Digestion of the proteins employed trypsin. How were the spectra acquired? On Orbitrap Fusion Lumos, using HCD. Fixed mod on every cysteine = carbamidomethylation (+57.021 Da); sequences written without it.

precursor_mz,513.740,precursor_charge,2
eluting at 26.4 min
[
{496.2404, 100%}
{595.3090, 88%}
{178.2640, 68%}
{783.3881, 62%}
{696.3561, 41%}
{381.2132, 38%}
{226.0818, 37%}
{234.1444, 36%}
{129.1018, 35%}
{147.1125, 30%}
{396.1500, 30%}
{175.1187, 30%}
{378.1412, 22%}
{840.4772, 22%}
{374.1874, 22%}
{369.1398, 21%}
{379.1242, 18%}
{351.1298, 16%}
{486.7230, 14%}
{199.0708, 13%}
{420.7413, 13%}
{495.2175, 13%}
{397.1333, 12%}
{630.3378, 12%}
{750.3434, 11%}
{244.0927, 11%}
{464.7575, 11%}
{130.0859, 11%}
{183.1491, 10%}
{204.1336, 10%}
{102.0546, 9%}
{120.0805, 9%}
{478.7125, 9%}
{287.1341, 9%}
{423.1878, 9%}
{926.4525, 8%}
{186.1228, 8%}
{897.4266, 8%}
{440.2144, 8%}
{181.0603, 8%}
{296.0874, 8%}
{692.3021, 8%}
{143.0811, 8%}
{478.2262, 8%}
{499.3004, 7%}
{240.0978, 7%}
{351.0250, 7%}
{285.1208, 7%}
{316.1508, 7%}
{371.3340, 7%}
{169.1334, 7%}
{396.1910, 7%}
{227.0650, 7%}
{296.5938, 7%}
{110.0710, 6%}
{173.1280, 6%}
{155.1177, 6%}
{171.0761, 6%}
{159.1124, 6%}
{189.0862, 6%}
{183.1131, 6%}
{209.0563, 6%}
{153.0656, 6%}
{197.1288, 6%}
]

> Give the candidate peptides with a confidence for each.
ENSTVDFSK (prob. 99%)

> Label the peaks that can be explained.
102.05 = a1 | 120.08 = imm F | 129.10 = y1-H2O | 130.09 = y1-NH3 | 147.11 = y1 | 171.08 = int ST-H2O | 189.09 = int ST | 226.08 = b2-H2O | 227.07 = b2-NH3 | 234.14 = y2 | 244.09 = b2 | 316.15 = int TVD | 381.21 = y3 | 440.21 = y8-H2O++ | 478.23 = y4-H2O | 496.24 = y4 | 595.31 = y5 | 696.36 = y6 | 783.39 = y7 | 897.43 = y8

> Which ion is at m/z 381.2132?
The peak at m/z 381.2132 comes from y3, that is, the last 3 residues (FSK), charge 1+.

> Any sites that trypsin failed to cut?
Zero missed sites.

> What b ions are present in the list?
b2.